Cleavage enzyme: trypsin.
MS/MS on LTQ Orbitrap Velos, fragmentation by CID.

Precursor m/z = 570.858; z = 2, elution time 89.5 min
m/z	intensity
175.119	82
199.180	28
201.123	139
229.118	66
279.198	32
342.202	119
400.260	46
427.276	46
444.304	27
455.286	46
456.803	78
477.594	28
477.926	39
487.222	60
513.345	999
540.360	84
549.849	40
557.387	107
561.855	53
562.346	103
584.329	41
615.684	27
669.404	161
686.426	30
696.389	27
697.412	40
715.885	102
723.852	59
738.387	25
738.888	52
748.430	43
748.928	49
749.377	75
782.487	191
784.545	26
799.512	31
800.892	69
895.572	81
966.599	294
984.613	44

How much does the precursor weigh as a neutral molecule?
A neutral mass of 1139.701 Da follows from (m/z − 1.00728) × 2.

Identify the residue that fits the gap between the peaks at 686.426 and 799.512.
The gap equals 113.086 and corresponds to leucine or isoleucine (L/I), which has a residue mass of 113.084.

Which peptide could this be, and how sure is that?
DIILELLRR
Match confidence: very high

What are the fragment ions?
175.119 y1+; 201.123 a2+; 229.118 b2+; 279.198 y4++; 342.202 b3+; 400.260 y6++; 427.276 y3-NH3+; 444.304 y3+; 455.286 b4+; 456.803 y7++; 513.345 y8++; 540.360 y4-NH3+; 557.387 y4+; 561.855 precursor-H2O++; 562.346 precursor-NH3++; 584.329 b5+; 669.404 y5-NH3+; 686.426 y5+; 697.412 b6+; 782.487 y6-NH3+; 799.512 y6+; 895.572 y7-NH3+; 966.599 b8+

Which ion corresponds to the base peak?
The m/z 513.345 peak is y8++, meaning the last 8 residues (IILELLRR), charge 2+.

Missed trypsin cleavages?
1; cleavage was missed after R8.